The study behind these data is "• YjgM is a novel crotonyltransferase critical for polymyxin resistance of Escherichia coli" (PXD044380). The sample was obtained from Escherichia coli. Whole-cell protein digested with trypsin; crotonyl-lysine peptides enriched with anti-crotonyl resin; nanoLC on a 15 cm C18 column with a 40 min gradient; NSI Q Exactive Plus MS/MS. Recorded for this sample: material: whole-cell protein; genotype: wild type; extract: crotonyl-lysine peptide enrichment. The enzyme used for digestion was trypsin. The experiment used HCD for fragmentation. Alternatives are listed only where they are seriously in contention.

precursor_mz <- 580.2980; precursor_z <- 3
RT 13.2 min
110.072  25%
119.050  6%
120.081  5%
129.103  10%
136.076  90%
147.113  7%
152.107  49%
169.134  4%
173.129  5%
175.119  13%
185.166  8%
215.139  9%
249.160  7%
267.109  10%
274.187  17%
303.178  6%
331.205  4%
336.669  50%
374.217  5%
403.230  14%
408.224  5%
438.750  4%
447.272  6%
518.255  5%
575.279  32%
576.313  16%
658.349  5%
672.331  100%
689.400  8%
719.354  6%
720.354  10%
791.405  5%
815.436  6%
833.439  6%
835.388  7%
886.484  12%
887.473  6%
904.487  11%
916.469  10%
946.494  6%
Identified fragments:
ion	m/z
y1+	175.119
y2+	274.187
y3+	403.230
y4+	518.255
y5+	575.279
y6+	672.331
y6++	336.669
y7+	835.388
b3+	447.272
b4+	576.313
b5+	689.400
b8+	904.487
b7-H2O+	815.436
b7-H2O++	408.224
b8-H2O+	886.484
b8-NH3+	887.473
internal HE	267.109
H immonium	110.072
Y immonium	136.076
Match: IK(+68.03)HEIGSAYPGDEVR
Match confidence: near certain
Alternatives: none
PTMs: crotonylation on K2; Chemical formula: C77H119N21O25; Monoisotopic mass: 1737.8686 Da; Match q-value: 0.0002; Species: Escherichia coli; Stretches of unproven order: I1-H3, G6-A8